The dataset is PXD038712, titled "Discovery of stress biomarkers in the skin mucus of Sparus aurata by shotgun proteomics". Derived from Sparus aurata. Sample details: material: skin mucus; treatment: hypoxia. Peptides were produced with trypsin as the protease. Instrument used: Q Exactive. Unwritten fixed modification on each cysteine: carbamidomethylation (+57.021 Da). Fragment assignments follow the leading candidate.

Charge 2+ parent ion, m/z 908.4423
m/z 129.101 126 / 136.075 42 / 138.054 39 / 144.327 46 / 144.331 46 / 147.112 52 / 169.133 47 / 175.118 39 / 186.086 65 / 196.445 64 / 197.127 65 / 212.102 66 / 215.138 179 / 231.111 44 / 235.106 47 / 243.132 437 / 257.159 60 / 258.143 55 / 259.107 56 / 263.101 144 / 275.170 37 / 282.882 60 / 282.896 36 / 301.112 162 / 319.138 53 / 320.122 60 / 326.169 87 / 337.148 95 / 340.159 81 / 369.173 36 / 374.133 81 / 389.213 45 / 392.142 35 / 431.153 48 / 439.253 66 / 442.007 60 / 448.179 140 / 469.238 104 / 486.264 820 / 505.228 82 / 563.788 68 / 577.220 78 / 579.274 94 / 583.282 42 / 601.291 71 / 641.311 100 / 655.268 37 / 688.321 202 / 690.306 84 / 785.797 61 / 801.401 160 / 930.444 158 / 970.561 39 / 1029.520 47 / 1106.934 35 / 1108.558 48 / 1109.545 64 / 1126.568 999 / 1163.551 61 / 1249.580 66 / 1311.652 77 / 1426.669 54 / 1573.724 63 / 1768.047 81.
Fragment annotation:
  129.101 y1-H2O
  147.112 y1
  169.133 int. PV-CO
  186.086 int. GQ
  197.127 int. PV
  212.102 int. PN
  215.138 a2
  235.106 int. FD-CO
  243.132 b2
  257.159 y2-H2O
  258.143 y2-NH3
  263.101 int. FD
  275.170 y2
  301.112 int. DGQ
  320.122 int. FDG
  326.169 int. PVE
  340.159 int. PNQ
  374.133 int. EFD-H2O
  389.213 y3
  392.142 int. EFD
  439.253 int. PVEI
  448.179 int. FDGQ
  469.238 y4-NH3
  486.264 y4
  505.228 b4
  563.788 y10²⁺
  583.282 y5-H2O
  601.291 y5
  641.311 int. PVEISD
  688.321 y6
  690.306 b6
  801.401 y7
  930.444 y8
  1029.520 y9
  1108.558 y10-H2O
  1109.545 y10-NH3
  1126.568 y10
  1311.652 y12
  1426.669 y13
  1573.724 y14
Best candidate: IEFDGQPVEISDPNQK, probability 0.99
PTMs: none; Elemental formula: C79H122N20O29; Calculated mass: 1814.8687 Da; Mass error: +0.8 ppm; Matched intensity: 80%; Backbone bonds with an ion: 13 of 15; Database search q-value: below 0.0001; Protein match: Carbamoyl-phosphate synthase [ammonia], mitochondrial (CPS1, A0A671W8B0); Organism: Sparus aurata; Measured neutral mass: 1814.870 Da; Stretches of unproven order: I1-E2, G5-Q6